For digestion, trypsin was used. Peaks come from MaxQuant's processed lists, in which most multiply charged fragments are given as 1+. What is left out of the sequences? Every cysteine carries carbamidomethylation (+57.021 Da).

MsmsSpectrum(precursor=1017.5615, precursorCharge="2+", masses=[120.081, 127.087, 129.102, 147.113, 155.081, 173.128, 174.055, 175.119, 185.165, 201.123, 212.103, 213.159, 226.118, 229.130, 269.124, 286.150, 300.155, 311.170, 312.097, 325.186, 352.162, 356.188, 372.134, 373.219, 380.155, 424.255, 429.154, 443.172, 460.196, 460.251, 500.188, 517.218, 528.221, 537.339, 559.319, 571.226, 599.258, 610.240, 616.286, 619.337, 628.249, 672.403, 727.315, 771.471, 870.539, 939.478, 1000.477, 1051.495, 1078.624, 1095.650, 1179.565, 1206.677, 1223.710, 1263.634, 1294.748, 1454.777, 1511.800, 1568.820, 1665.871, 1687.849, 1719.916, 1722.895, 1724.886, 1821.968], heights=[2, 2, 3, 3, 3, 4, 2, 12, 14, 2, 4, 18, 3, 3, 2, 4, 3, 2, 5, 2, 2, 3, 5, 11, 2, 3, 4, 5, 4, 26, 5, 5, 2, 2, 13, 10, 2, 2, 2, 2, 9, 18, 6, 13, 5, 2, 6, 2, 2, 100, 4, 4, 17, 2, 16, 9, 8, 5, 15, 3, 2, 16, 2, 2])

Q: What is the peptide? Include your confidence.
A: LVVGPGGCAQPQVVIVSPTR (confidence 0.99)

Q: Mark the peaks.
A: 175.119 y1+ +R, 373.219 y3+ +PT, 460.251 y4+ +S, 559.319 y5+ +V, 672.403 y6+ +I, 771.471 y7+ +V, 870.539 y8+ +V, 1095.650 y10+ +PQ, 1223.710 y11+ +Q, 1294.748 y12+ +A, 1454.777 y13+ +C, 1511.800 y14+ +G, 1568.820 y15+ +G, 1665.871 y16+ +P, 1722.895 y17+ +G, 1821.968 y18+ +V, 213.159 b2+ +LV, 939.478 b10+, 356.188 y3-NH3+, 1078.624 y10-NH3+, 1206.677 y11-NH3+, 185.165 a2+, 127.087 int(GP-CO), 155.081 int(GP), 212.103 int(GPG), 226.118 int(QP), 269.124 int(GPGG), 311.170 int(VGPG), 325.186 int(PQV), 372.134 int(PGGC), 424.255 int(PQVV), 443.172 int(PGGCA), 537.339 int(PQVVI), 571.226 int(PGGCAQ)